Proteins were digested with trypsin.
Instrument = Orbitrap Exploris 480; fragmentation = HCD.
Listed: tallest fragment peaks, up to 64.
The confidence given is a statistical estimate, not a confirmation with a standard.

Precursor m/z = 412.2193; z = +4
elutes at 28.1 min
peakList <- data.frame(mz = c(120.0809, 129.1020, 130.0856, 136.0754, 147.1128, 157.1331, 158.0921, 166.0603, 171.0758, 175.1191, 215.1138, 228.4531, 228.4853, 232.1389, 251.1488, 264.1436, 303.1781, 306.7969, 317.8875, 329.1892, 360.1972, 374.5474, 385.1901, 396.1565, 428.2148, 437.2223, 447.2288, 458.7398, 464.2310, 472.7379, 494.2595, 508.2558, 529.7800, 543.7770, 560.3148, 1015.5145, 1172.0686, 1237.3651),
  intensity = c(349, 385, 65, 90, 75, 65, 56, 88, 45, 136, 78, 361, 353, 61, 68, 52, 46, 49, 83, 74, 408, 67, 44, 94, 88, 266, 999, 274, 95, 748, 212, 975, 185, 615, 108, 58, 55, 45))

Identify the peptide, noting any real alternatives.
RREMAAASAAAISGAGR
Probability correct: 99%

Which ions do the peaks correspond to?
{"y1-NH3+": 158.0921, "y1+": 175.1191, "y2-NH3+": 215.1138, "y2+": 232.1389, "y3+": 303.1781, "y4+": 360.1972, "b7-NH3++": 385.1901, "b8-H2O++": 428.2148, "b8++": 437.2223, "y5+": 447.2288, "b9-NH3++": 464.2310, "b9++": 472.7379, "b10++": 508.2558, "b11++": 543.7770, "y6+": 560.3148, "b10+": 1015.5145}

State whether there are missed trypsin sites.
2, after R1 and R2.

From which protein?
Kinesin-like protein KIF22 (KIF22, Q14807), residues 11 to 27.

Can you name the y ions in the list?
y1, y2, y3, y4, y5 and y6.